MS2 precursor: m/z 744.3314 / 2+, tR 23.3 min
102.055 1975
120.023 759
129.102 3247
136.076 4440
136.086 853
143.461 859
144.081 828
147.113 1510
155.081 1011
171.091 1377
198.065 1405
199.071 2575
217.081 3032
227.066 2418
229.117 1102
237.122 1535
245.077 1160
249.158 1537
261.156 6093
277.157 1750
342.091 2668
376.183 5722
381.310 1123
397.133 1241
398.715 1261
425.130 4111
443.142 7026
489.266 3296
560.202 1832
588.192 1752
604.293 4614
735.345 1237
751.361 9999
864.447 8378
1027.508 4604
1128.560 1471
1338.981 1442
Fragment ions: 102.055 = a1, 129.102 = y1-H2O, 136.076 = immonium Y, 147.113 = y1, 217.081 = a2, 227.066 = b2-H2O, 229.117 = int. DL, 245.077 = b2, 249.158 = int. YL-CO, 261.156 = y2, 277.157 = int. YL, 342.091 = b3-H2O, 376.183 = y3, 443.142 = b4-H2O, 489.266 = y4, 604.293 = y5, 751.361 = y6, 864.447 = y7, 1027.508 = y8, 1128.560 = y9
Possible sequences: {"EDDTYLFDLDNK": 0.99}
Elemental formula: C65H94N14O26 | Precursor mass error: +1.3 ppm | Backbone bonds with an ion: 10 of 11 | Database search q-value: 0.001 | Measured neutral mass: 1486.648 Da | Order taken from the database: E1-D2

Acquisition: The sample comes from Xenopus laevis. Recorded for this sample: material: egg extract replicating chromatin; fraction: band 04. The digestion used trypsin. The instrument was Orbitrap Fusion Lumos.